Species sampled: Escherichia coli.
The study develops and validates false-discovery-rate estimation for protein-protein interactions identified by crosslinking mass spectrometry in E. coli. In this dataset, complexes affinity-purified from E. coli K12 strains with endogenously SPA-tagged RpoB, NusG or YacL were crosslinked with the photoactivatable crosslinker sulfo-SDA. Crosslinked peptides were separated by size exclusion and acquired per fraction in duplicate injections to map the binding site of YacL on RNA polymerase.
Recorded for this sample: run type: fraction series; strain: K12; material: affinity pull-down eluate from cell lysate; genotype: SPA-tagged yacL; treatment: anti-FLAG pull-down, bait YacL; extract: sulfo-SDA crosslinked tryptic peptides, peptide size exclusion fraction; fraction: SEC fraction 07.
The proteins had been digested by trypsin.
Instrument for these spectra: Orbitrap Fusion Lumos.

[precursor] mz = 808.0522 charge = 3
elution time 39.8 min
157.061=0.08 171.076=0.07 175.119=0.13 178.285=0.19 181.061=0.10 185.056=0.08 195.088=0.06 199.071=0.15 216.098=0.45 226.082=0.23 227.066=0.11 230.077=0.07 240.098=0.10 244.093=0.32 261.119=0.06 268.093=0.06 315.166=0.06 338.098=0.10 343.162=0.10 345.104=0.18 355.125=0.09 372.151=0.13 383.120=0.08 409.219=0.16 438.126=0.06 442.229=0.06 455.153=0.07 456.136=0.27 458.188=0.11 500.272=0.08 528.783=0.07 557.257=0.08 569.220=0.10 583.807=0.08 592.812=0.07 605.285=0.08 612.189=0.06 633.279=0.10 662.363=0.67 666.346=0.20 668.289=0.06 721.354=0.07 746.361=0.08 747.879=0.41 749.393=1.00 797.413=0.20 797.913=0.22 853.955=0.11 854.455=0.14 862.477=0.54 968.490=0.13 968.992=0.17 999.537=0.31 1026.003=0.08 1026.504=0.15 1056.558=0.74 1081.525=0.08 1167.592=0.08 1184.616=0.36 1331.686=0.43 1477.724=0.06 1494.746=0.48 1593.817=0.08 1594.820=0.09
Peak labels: 175.12 is y1, 195.09 is int(GH), 216.10 is a2, 226.08 is b2-H2O, 227.07 is b2-NH3, 230.08 is int(DGG), 244.09 is b2, 343.16 is int(GGDL), 345.10 is int(DGGD), 355.13 is b3-NH3, 372.15 is b3, 409.22 is y3, 500.27 is y9^2+, 528.78 is y10^2+, 583.81 is y11-H2O^2+, 592.81 is y11^2+, 662.36 is y6, 666.35 is y12^2+, 747.88 is y13^2+, 749.39 is y7, 797.41 is y14^2+, 797.91 is y14^2+ 13C, 853.96 is y15^2+, 854.46 is y15^2+ 13C, 862.48 is y8, 968.49 is y18^2+, 968.99 is y18^2+ 13C, 999.54 is y9, 1026.00 is y19^2+, 1026.50 is y19^2+ 13C, 1056.56 is y10, 1081.53 is y20-NH3^2+, 1167.59 is y11-NH3, 1184.62 is y11, 1331.69 is y12, 1477.72 is y13-NH3, 1494.75 is y13, 1593.82 is y14, 1594.82 is y14 13C
Top candidate: NEQDGGDLVYFQGHISPGVYAR [99%]
Modified residues: none | Mass error: -0.1 ppm | Intensity explained: 80% | Cleavages seen: 15 of 21 | Source protein: Pyruvate dehydrogenase E1 component (aceE, P0AFG9) | Position in protein: 130-151 | Neutral mass: 2421.135 Da | Residues whose order the peaks leave open: N1-E2, G5-D7, P17-V19, Y20-A21